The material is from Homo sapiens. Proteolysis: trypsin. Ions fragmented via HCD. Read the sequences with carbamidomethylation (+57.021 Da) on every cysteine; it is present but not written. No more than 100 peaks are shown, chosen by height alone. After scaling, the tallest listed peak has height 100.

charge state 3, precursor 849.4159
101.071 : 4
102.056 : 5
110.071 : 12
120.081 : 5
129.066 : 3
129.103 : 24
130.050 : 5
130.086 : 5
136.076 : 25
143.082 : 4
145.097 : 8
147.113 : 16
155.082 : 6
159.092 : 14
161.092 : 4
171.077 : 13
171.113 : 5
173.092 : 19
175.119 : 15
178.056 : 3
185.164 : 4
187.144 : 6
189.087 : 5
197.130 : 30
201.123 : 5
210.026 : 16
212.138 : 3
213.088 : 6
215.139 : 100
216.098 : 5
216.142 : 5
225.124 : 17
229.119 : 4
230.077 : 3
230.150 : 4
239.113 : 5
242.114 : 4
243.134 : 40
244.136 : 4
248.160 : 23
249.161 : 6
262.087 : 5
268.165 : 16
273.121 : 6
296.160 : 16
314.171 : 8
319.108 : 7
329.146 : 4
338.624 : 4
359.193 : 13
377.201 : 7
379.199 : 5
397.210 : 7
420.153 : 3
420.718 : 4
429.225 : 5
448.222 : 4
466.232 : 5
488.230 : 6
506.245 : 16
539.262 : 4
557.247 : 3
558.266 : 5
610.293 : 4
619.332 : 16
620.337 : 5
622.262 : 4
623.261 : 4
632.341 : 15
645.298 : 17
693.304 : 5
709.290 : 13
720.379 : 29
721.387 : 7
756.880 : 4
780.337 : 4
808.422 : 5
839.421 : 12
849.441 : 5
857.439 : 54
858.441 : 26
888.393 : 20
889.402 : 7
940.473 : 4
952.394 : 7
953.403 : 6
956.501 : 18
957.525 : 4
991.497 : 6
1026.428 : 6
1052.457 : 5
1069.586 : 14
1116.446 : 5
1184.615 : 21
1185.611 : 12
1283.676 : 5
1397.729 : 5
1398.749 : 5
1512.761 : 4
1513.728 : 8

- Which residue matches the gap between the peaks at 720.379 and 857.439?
  Between the peaks lies a gap of 137.060, matching histidine (H), for which the residue mass is 137.059.

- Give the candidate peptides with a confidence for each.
  ELATSTGNM(ox)LDNVDLVHTLEETK
How sure: firm, 99%

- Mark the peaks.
  - y1+, 147.113
- y2+, 248.160
- y3+, 377.201
- y4+, 506.245
- y5+, 619.332
- y6+, 720.379
- y7+, 857.439
- y7++, 429.225
- y8+, 956.501
- y9+, 1069.586
- y10+, 1184.615
- y11+, 1283.676
- y12+, 1397.729
- y13+, 1512.761
- y13++, 756.880
- b2+, 243.134
- b3+, 314.171
- y1-H2O+, 129.103
- y1-NH3+, 130.086
- y2-H2O+, 230.150
- y3-H2O+, 359.193
- y4-H2O+, 488.230
- y7-H2O+, 839.421
- b2-H2O+, 225.124
- b3-H2O+, 296.160
- b4-H2O+, 397.210
- a1+, 102.056
- a2+, 215.139
- internal AT-CO, 145.097
- internal AT-H2O, 155.082
- internal TS-CO, 161.092
- internal TS-H2O, 171.077
- internal AT, 173.092
- internal TS, 189.087
- internal LD-CO, 201.123
- internal LD, 229.119
- internal DN, 230.077
- internal HT, 239.113
- internal NM(ox), 262.087
- internal TGN, 273.121
- internal GNM(ox), 319.108
- internal DNV, 329.146
- internal TGNM(ox), 420.153
- immonium H, 110.071
- a2+ isotope, 216.142
- b2+ isotope, 244.136
- y2+ isotope, 249.161
- y5+ isotope, 620.337
- y6+ isotope, 721.387
- y7+ isotope, 858.441
- y10+ isotope, 1185.611